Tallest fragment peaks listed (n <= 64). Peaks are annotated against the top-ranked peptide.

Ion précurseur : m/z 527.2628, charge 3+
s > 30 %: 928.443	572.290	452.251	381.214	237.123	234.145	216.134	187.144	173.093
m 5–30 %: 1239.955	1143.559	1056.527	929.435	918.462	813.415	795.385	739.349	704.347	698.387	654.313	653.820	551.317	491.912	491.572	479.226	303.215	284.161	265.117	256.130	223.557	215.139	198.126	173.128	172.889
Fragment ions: y2 (234.145), y3 (381.214), y4 (452.251), y5 (551.317), y6 (698.387), y7 (813.415), y8 (928.443), y10 (1143.559), y10++ (572.290), y11++ (653.820), y12++ (704.347), b2 (173.093), y2-H2O (216.134), b3-H2O (256.130), internal-TY-CO (237.123), internal-TY (265.117)
Proposed peptides:
1. ATTYSKDDFVAFSK (confidence 0.90)
Chemical formula: C72H106N16O24; Precursor mass error: +6.3 ppm; Bonds covered: 10 of 13; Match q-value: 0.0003; Organism: Ramazzottius varieornatus; Measured neutral mass: 1578.767 Da

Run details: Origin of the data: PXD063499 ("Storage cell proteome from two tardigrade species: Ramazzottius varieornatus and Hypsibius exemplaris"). Organisms in this study: Ramazzottius varieornatus and Hypsibius exemplaris. Sample conditions: material: storage cells; treatment: starved 48 h. Proteins were digested with trypsin. Run on Orbitrap Exploris 480, fragmented with HCD.